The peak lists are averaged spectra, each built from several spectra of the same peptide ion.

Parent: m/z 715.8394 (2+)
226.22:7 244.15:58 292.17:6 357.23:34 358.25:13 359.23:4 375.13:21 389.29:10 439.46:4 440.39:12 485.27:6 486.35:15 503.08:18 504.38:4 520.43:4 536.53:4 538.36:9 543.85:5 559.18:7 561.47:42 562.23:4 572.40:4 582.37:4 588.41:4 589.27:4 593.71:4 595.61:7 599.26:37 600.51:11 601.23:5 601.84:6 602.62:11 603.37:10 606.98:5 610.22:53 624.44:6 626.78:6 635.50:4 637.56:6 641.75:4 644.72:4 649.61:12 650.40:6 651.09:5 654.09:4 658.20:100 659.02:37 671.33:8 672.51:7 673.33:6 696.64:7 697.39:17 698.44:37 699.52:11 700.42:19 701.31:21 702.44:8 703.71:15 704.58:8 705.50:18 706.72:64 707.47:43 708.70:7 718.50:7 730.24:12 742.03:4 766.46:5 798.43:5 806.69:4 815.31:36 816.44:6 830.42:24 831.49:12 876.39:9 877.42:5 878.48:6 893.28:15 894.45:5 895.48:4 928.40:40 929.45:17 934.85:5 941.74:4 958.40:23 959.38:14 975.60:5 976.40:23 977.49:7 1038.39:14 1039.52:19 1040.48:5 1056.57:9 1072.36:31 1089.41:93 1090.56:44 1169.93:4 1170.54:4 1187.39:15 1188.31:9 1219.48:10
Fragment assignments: y2-H2O (226.22) | y2 (244.15) | y3 (357.23) | b3 (375.13) | y4-H3PO4 (440.39) | b4-H2O (485.27) | b4 (503.08) | y4 (538.36) | y9-H3PO4^2+ (561.47) | b5-NH3 (599.26) | y5-H3PO4 (603.37) | y9^2+ (610.22) | y5 (701.31) | y5 isotope (702.44) | prec-H2O^2+ (706.72) | b6 (730.24) | y6 (815.31) | y6 isotope (816.44) | y7-H3PO4 (830.42) | y7-H3PO4 isotope (831.49) | b7-NH3 (876.39) | b7-NH3 isotope (877.42) | b7 (893.28) | b7 isotope (894.45) | y7 (928.40) | y7 isotope (929.45) | y8-H3PO4 (958.40) | y8-H3PO4 isotope (959.38) | b8-H3PO4 (976.40) | b8-H3PO4 isotope (977.49) | y8-NH3 (1039.52) | y8-NH3 isotope (1040.48) | y8 (1056.57) | b9-H3PO4 (1089.41) | b9-H3PO4 isotope (1090.56) | b9-NH3 (1170.54) | b9 (1187.39) | b9 isotope (1188.31) | y9 (1219.48)
Ranked matches:
- NPYQLNYT[+79.9663]IPK | 0.99
PTMs: phosphorylation on T8; Calculated monoisotopic mass: 1429.6643 Da; Cleavages seen: 8 of 10; Order taken from the database: N1-P2, P10-K11

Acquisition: Material from Plasmodium falciparum was analysed. Fragmentation = CID. Low-resolution MS/MS; allow 0.5 m/z on fragment masses.